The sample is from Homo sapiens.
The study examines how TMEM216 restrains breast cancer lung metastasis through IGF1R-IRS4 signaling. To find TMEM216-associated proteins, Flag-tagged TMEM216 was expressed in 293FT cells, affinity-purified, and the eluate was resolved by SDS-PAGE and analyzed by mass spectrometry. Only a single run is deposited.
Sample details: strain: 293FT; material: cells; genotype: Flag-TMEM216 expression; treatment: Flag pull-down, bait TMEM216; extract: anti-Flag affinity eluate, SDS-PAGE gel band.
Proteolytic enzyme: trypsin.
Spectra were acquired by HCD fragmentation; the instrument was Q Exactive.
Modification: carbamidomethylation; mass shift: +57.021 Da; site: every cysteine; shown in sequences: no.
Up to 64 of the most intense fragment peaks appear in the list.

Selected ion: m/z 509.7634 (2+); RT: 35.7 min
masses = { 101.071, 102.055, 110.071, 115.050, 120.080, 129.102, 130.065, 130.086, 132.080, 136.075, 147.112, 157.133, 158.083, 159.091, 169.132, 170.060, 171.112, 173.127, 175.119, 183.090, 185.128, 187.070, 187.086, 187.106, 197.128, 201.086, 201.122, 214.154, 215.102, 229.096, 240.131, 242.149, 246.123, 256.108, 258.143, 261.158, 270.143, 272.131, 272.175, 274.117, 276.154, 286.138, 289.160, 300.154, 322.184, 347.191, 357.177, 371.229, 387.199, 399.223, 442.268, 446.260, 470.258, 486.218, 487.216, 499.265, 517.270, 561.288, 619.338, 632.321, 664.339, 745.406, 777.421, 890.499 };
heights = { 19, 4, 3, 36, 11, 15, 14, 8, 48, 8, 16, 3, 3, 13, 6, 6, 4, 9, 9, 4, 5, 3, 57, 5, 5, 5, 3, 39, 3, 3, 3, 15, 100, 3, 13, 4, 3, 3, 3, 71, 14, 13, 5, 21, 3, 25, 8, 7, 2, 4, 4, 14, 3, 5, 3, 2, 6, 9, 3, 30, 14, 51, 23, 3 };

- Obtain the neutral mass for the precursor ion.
  The value is 1017.512 Da, the product of (m/z − 1.00728) and 2.

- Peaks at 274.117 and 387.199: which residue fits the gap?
  The match is leucine or isoleucine (L/I): gap 113.082, residue mass 113.084.

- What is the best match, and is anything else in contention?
  SWLADVAEK
Conf.: near certain

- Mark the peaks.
  a_2 = 246.12; b_2 = 274.12; y_7 = 745.41; y_6 = 632.32; y_3 = 347.19; internal LAD = 300.15; y_1 = 147.11; y_1-H2O = 129.10; y_2 = 276.15; y_4 = 446.26; internal ADV = 286.14; Imm-W = 159.09; y_2-H2O = 258.14; y_5 = 561.29; internal ADVA = 357.18; y_1-NH3 = 130.09; internal DV-CO = 187.11; internal AE = 201.09; internal LA = 185.13; internal LADV = 399.22; Imm-E = 102.06; internal VA = 171.11; internal LA-CO = 157.13; b_2-H2O = 256.11; internal AD = 187.07; internal DV = 215.10; b_3 = 387.20

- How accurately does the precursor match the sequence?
  The theoretical m/z is 509.7638, which gives an error of -0.8 ppm.

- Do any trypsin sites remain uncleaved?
  Missed cleavages: none.

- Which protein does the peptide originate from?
  Telomere length regulation protein TEL2 homolog (TELO2, Q9Y4R8), residues 799 to 807.

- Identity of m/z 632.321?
  m/z: 632.321 | Ion: y_6 | Description: the last 6 residues (ADVAEK), charge 1+